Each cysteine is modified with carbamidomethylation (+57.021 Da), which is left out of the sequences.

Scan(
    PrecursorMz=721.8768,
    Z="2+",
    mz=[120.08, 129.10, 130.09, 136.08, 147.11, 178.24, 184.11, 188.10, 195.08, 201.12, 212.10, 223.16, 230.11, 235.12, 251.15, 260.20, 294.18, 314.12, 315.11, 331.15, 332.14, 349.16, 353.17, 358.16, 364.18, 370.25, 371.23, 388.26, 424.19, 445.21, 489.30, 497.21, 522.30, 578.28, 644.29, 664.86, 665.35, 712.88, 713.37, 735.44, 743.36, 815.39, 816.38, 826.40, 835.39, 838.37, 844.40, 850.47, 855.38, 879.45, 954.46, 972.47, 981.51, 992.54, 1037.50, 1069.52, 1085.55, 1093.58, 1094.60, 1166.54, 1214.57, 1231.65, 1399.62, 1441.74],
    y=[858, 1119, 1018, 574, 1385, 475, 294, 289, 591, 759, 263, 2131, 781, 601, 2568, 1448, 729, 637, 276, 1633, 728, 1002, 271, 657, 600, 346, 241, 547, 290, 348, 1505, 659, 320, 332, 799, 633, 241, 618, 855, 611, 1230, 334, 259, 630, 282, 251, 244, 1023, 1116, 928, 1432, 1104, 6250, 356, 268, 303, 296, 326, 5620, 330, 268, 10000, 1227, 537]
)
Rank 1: NPHLMDFVTQIK
Conf.: 99%
Alternative assignments: none
Molecular formula: C65H103N17O18S; Calculated mass: 1441.7388 Da; Precursor mass error: +0.2 ppm; Intensity explained: 75%; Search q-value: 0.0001; Measured neutral mass: 1441.739 Da
Peak annotations: 120.08 = F immonium, 129.10 = y1-H2O, 130.09 = y1-NH3, 147.11 = y1, 184.11 = a2, 195.08 = b2-NH3, 201.12 = VT internal, 212.10 = b2, 223.16 = HL-CO internal, 230.11 = TQ internal, 235.12 = PH internal, 251.15 = HL internal, 260.20 = y2, 331.15 = b3-H2O, 332.14 = b3-NH3, 349.16 = b3, 370.25 = y3-H2O, 371.23 = y3-NH3, 388.26 = y3, 489.30 = y4, 664.86 = y11^2, 712.88 = prec-H2O^2, 713.37 = prec-NH3^2, 735.44 = y6, 850.47 = y7, 855.38 = b7, 954.46 = b8, 981.51 = y8, 1037.50 = b9-H2O, 1094.60 = y9, 1231.65 = y10

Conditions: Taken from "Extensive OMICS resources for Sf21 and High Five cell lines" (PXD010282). Species in the dataset: Spodoptera frugiperda and Trichoplusia ni. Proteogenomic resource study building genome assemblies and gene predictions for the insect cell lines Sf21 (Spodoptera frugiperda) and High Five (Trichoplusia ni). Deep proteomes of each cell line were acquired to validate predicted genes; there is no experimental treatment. Sample conditions: strain: High Five; material: cells; extract: tryptic peptides, high pH reversed-phase prefractionated; method: MaxQuant Andromeda peak list, HCD FTMS. Enzyme used for proteolysis: trypsin. These are deconvoluted peaks, so an ion of higher charge, the precursor included, can appear at its 1+ m/z.